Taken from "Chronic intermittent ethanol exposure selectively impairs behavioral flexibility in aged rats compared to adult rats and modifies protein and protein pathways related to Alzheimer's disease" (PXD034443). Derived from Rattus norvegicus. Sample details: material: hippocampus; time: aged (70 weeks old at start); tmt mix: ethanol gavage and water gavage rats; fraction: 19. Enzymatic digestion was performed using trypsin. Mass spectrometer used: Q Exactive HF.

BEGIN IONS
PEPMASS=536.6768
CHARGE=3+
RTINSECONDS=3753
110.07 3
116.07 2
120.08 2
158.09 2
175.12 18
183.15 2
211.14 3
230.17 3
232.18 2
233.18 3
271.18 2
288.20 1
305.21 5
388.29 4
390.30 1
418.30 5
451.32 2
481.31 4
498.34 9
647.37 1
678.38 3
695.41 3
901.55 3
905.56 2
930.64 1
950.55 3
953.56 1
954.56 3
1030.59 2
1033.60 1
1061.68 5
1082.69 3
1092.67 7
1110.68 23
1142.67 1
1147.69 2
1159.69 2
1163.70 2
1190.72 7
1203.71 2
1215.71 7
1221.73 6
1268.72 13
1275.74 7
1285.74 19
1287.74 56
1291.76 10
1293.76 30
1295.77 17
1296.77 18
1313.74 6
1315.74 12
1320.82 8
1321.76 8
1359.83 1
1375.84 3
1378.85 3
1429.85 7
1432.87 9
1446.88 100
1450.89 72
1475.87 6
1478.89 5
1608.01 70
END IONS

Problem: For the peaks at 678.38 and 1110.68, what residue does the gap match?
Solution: The distance between the peaks is 432.30, which fits the residue mass of lysine (K) with a TMTpro tag, 432.30.

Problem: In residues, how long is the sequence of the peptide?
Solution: Peptide length = 8 residues.

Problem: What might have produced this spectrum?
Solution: [+304.2071]-LEMK[+304.2071]PLLR
Certainty: very strong, 99%

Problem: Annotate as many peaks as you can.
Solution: [(1608.01, "prec"), (1110.68, "b4"), (175.12, "y1"), (498.34, "y4"), (1320.82, "b6"), (1190.72, "y7"), (1092.67, "b4-H2O"), (305.21, "intact tag"), (1061.68, "y6"), (418.30, "b1"), (481.31, "y4-NH3"), (1082.69, "a4"), (678.38, "b3"), (271.18, "y2-NH3"), (158.09, "y1-NH3"), (930.64, "y5"), (288.20, "y2"), (390.30, "a1")]

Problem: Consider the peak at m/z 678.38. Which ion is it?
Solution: m/z 678.38 is due to b3, that is, the first 3 residues (LEM), charge 1+.

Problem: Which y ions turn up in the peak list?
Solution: y1, y2, y4, y5, y6 and y7.

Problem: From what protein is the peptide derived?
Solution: Junctophilin (Jph3, D3ZWH2), residues 613 to 620.